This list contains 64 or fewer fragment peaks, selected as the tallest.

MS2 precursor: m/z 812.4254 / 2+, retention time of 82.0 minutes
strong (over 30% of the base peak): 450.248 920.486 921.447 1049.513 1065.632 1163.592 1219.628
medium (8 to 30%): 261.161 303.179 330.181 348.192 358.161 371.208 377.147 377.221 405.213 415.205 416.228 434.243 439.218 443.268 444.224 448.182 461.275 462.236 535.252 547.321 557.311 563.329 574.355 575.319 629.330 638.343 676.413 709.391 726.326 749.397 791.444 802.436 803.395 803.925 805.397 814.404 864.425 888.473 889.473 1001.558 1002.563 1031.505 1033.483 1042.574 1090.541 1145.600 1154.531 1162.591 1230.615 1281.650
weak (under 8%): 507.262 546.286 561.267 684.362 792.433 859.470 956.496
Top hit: IGSFGIEEDLLFQR
Conf.: firm, 99%
Not ruled out: none close
Formula: C74H114N18O23
Precursor mass error: +3.6 ppm
Share of listed intensity explained: 43%
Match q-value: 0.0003
Measured neutral mass: 1622.836 Da
Order taken from the database: I1-F4, Q13-R14
Fragment annotation: 1049.51 -> y8; 920.49 -> y7; 450.25 -> y3; 1219.63 -> y10; 1163.59 -> y9 iso1; 676.41 -> y5; 791.44 -> y6; 1162.59 -> y9; 1031.51 -> y8-H2O; 563.33 -> y4; 547.32 -> a6; 377.22 -> a4; 405.21 -> b4; 444.22 -> b5-H2O; 557.31 -> b6-H2O; 462.24 -> b5; 1145.60 -> y9-NH3; 358.16 -> int EDL; 434.24 -> a5; 303.18 -> y2; 575.32 -> b6

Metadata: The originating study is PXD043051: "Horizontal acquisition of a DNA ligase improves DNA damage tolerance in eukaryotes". Sample organism: Adineta vaga. Conditions of this sample: material: whole animal soluble protein extract. Protease: trypsin. Note that the instrument was timsTOF Pro.